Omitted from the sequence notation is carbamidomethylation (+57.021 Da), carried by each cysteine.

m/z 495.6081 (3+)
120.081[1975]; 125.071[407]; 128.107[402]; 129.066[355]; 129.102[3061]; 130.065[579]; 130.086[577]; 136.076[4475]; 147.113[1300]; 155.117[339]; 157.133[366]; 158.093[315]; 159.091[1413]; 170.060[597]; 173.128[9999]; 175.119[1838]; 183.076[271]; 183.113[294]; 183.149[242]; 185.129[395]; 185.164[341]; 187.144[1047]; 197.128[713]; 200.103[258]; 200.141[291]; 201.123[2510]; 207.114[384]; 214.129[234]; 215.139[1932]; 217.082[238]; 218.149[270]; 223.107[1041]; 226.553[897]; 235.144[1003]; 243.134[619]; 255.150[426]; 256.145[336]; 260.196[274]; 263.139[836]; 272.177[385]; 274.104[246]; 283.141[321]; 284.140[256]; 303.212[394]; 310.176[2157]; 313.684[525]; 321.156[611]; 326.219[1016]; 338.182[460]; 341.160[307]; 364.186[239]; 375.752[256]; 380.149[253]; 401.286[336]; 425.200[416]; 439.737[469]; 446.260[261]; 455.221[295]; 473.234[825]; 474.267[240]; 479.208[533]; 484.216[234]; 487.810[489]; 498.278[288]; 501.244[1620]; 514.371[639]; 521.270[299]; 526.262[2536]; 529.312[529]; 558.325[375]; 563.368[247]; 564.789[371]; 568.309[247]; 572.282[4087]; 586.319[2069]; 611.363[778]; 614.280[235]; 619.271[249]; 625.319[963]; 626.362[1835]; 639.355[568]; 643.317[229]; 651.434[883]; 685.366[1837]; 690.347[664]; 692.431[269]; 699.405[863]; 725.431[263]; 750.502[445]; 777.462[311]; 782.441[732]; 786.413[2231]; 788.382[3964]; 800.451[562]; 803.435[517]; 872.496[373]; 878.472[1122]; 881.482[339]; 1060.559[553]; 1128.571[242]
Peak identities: 136.076 immonium Y | 158.093 y1-NH3 | 175.119 y1 | 183.113 b2-NH3 | 200.141 b2 | 274.104 SAD internal | 321.156 y2-NH3 | 338.182 y2 | 455.221 b5-H2O | 473.234 b5 | 484.216 y3-NH3 | 498.278 y8-NH3++ | 501.244 y3 | 558.325 a6 | 568.309 b6-H2O | 572.282 y4 | 586.319 b6 | 685.366 y5 | 699.405 b7 | 782.441 b8-H2O | 786.413 y6 | 800.451 b8 | 881.482 y7-H2O
Rank 1: KASADLLTLAYYR
Chance of being right: 99%
Also possible: nothing close
PTMs: none
Formula: C68H109N17O20
Precursor error: -0.7 ppm
Matched intensity: 28%
Cleavages seen: 9 of 12
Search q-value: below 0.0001
Protein: dTDP-glucose 4,6-dehydratase (Ferpe_0118, H9U9T5)
Protein positions: 157-169
Taxon: Fervidobacterium pennivorans
Observed mass: 1483.802 Da

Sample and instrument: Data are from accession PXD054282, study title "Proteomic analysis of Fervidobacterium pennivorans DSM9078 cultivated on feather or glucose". Organism of origin: Fervidobacterium pennivorans DSM 9078. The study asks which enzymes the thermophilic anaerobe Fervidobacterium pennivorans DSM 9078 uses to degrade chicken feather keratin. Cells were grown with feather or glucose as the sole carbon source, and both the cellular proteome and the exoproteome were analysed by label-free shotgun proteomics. The sample: strain: DSM 9078; genome: CP003260. Enzyme used for proteolysis: trypsin. Mass spectrometer: Orbitrap Exploris 480.